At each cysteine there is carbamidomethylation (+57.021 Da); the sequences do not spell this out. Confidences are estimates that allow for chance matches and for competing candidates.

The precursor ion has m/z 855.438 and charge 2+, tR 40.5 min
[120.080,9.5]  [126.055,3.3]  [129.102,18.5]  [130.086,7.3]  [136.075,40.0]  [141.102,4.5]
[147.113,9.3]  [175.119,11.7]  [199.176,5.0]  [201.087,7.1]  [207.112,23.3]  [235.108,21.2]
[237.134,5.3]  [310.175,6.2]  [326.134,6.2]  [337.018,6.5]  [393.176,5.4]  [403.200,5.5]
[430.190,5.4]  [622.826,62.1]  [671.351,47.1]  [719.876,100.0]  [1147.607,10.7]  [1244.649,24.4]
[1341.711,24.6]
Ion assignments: {"147.11": "y(1)", "1147.61": "y(13)", "1244.65": "y(14)", "622.83": "y(14)^2", "1341.71": "y(15)", "671.35": "y(15)^2", "719.88": "y(16)^2", "201.09": "b(2)", "129.10": "y(1)-H2O", "130.09": "y(1)-NH3"}
Best match: AEAPPPPASALSSATSGAK
Estimated probability: 0.90
Not ruled out: none
Intensity explained: 66%
Bond coverage: 6 of 18
Protein's organism: Phaeocystis antarctica
Measured neutral mass: 1708.861 Da
Order not shown by the fragments: A1-E2, P7-A18

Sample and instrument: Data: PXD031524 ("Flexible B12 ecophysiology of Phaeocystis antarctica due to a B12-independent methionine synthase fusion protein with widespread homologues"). Organism: Phaeocystis antarctica. The enzyme used for digestion was trypsin. Instrument = Q Exactive.